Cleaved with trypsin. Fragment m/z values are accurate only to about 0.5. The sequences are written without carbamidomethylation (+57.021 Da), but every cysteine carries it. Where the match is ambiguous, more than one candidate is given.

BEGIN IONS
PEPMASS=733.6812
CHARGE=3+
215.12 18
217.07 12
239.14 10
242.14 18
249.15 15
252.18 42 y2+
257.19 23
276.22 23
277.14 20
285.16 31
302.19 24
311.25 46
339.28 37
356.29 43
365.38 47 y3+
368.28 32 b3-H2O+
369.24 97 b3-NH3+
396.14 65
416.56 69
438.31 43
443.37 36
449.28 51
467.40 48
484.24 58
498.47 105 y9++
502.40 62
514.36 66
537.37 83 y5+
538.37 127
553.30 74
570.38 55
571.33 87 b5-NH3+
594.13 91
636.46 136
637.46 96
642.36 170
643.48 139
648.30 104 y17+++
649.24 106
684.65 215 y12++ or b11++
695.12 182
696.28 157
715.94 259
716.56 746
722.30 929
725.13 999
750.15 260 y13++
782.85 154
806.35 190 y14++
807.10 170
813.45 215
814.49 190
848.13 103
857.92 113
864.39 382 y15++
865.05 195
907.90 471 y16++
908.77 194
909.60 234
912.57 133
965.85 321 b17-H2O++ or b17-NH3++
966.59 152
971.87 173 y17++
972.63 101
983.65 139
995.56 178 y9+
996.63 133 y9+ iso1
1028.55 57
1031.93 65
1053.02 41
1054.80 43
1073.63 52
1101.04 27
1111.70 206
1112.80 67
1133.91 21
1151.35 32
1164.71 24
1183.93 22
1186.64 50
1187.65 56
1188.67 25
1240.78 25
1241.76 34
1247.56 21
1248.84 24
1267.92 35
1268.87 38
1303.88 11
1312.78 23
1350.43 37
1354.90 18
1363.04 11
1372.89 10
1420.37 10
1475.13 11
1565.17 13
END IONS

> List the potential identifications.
{"QEQSDLMQMIYGTHGDIPK(+8)": 0.99}